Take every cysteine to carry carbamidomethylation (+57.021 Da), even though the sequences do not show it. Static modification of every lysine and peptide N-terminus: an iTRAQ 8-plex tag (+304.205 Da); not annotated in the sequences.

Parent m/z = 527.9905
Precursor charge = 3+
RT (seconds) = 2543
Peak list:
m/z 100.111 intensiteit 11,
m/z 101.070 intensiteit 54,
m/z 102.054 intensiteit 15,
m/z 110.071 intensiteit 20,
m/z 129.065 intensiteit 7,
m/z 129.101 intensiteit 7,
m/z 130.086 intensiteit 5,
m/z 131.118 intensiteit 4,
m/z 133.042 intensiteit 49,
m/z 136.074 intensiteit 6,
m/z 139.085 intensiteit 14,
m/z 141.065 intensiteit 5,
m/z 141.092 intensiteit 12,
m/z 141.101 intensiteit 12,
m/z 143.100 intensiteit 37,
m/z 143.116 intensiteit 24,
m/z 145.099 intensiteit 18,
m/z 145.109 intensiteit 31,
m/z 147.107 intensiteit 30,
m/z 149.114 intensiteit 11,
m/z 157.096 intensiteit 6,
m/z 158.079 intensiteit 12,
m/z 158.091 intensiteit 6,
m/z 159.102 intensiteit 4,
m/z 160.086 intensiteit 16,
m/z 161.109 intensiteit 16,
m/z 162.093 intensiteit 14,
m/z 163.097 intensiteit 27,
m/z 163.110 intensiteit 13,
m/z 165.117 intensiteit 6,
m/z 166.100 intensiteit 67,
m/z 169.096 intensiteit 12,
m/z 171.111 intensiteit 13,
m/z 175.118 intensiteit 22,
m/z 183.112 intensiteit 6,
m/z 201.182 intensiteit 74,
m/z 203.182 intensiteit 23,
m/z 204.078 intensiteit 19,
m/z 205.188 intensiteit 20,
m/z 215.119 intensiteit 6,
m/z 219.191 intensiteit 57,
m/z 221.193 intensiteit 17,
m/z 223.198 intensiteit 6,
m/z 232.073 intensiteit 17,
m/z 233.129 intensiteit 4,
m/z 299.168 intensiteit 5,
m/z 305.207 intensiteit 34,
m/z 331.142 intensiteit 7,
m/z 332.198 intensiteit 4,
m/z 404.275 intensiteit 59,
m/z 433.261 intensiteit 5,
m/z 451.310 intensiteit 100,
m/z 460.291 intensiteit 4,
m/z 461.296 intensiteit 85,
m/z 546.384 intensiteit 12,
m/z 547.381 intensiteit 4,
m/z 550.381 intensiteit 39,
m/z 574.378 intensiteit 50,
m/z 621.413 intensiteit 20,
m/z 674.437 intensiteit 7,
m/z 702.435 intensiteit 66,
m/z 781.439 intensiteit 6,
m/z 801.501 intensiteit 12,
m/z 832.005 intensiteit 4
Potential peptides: {"VGLQVCAVK": "firm, 99%"}
Modifications: only the fixed ones
Precursor error: -2.3 ppm
Intensity explained: 43%
Backbone bonds with an ion: 8 of 8
Observed mass: 1580.950 Da
Annotated peaks: 451.310 y1, 461.296 b2, 702.435 b4, 404.275 b1, 101.070 imm. Q, 574.378 b3, 133.042 imm. C(cam), 550.381 y2, 305.207 tag ion, 621.413 y3, 546.384 a3, 801.501 b5, 674.437 a4, 781.439 y4, 299.168 int(GLQ)

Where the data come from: The sample derives from Drosophila melanogaster. The sample: material: male reproductive system (testis, accessory gland, ejaculatory duct, ejaculatory bulb); extract: TiO2 phosphopeptide enrichment; mixed conditions: Wolbachia wMel-infected and uninfected males, 3 replicates each. Enzymatic digestion was performed using trypsin. Instrument: Q Exactive HF (fragmentation by HCD).